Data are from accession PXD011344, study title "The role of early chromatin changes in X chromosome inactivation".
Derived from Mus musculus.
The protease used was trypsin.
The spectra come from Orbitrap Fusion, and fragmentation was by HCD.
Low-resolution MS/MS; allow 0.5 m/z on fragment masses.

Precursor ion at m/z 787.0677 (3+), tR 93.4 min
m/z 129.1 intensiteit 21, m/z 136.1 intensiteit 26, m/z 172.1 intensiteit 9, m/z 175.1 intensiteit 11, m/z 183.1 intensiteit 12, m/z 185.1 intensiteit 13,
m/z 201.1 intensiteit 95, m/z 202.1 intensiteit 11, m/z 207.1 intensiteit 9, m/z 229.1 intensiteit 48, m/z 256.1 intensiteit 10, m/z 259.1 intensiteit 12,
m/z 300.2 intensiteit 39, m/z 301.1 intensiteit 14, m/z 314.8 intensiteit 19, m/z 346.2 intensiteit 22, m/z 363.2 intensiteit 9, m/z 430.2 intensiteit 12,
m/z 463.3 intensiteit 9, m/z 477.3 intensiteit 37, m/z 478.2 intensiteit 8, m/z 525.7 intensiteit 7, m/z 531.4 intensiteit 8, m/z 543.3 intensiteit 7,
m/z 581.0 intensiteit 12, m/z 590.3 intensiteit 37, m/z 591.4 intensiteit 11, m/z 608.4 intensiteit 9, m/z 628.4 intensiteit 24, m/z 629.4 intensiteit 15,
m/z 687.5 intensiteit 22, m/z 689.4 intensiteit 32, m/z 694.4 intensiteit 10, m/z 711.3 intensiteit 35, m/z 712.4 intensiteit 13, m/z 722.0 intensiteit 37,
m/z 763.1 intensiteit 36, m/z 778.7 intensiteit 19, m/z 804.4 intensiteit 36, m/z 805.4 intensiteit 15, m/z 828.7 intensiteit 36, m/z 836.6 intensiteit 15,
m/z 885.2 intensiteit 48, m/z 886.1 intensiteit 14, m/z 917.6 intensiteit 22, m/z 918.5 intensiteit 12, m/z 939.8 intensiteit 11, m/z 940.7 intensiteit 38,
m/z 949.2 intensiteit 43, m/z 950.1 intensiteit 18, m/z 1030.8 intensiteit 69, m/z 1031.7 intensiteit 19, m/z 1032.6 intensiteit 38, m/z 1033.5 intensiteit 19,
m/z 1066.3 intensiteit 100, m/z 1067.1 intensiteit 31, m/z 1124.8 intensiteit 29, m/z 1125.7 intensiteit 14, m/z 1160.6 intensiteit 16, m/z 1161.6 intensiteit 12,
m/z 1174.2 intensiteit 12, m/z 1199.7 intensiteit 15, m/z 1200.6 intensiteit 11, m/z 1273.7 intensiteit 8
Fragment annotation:
| m/z | ion |
|---|---|
| 136.1 | immonium Y |
| 175.1 | y1 |
| 201.1 | a2 |
| 229.1 | b2 |
| 300.2 | b3 |
| 346.2 | y4 |
| 463.3 | b4 |
| 477.3 | y5 |
| 478.2 | y5 M+1 |
| 581.0 | y11^2 |
| 590.3 | y6 |
| 628.4 | y12-18^2 or b16^3 |
| 687.5 | y18^3 or b6-17 |
| 689.4 | y7 |
| 694.4 | y13^2 |
| 711.3 | y19^3 |
| 722.0 | b12^2 |
| 763.1 | y14^2 |
| 778.7 | b13^2 |
| 804.4 | y8 |
| 805.4 | y8 M+1 |
| 828.7 | y15^2 |
| 885.2 | y16^2 |
| 917.6 | y9 |
| 918.5 | y9 M+1 |
| 949.2 | y17^2 |
| 1030.8 | y18^2 |
| 1032.6 | y10 |
| 1033.5 | y10 M+1 |
| 1066.3 | y19^2 |
| 1160.6 | y11 |
| 1161.6 | y11 M+1 |
| 1199.7 | b10 |
| 1200.6 | b10 M+1 |
| 1273.7 | y12 |
Hits:
  DIAYQLMHNIKDIDVIMGGGR | high, 99%
PTMs: none
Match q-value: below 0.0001
Measured neutral mass: 2358.181 Da